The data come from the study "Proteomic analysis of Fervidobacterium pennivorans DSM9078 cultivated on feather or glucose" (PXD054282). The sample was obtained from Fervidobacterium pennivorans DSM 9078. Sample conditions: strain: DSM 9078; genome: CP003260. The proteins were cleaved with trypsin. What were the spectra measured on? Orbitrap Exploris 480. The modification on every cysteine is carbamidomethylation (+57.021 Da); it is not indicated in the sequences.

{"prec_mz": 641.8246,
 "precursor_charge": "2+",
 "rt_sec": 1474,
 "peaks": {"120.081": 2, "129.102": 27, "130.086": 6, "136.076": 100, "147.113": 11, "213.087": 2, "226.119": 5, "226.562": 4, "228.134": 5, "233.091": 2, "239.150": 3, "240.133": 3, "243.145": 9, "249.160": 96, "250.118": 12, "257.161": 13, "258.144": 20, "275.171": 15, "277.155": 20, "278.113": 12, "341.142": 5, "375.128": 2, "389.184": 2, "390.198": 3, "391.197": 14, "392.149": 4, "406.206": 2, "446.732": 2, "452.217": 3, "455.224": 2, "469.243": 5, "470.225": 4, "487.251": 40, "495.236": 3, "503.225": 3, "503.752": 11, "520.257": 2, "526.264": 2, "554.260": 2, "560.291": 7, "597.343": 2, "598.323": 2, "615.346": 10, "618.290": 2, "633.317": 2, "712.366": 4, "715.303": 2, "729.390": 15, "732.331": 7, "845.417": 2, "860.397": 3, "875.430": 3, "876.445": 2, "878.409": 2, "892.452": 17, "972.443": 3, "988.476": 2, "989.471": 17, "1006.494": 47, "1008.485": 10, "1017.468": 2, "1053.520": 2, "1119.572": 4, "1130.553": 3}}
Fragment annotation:
y1 +K: 147.113
y2 +Q: 275.171
y3 +D: 390.198
y4 +P: 487.251
y5 +K: 615.346
y6 +N: 729.390
y7 +Y: 892.452
y7++: 446.732
y8 +N: 1006.494
y8++: 503.752
y9 +I: 1119.572
y9++: 560.291
b2 +YI: 277.155
b3 +N: 391.197
b4 +Y: 554.260
b8: 1008.485
y1-H2O: 129.102
y1-NH3: 130.086
y2-H2O: 257.161
y2-NH3: 258.144
y4-H2O: 469.243
y4-NH3: 470.225
y5-NH3: 598.323
y6-NH3: 712.366
y8-H2O: 988.476
y8-NH3: 989.471
y8-NH3++: 495.236
a2: 249.160
a4: 526.264
parent-NH3++: 633.317
int(PD): 213.087
int(IN): 228.134
int(NK): 243.145
int(NY-CO): 250.118
int(NY): 278.113
int(YNK): 406.206
int(NKPD): 455.224
immonium Y: 136.076
Potential peptides: {"YINYNKPDQK": "99%"}
Modified residues: none
Formula: C58H87N15O18
Calculated mass: 1281.6354 Da
Precursor error: -0.5 ppm
Bonds covered: 9 of 9
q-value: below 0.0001
Source protein: Carbamate kinase (Ferpe_2062, H9UF15)
Organism: Fervidobacterium pennivorans
Neutral mass: 1281.635 Da
Peptide ends: one end was not made by the enzyme
Order not fixed by the main ion series: none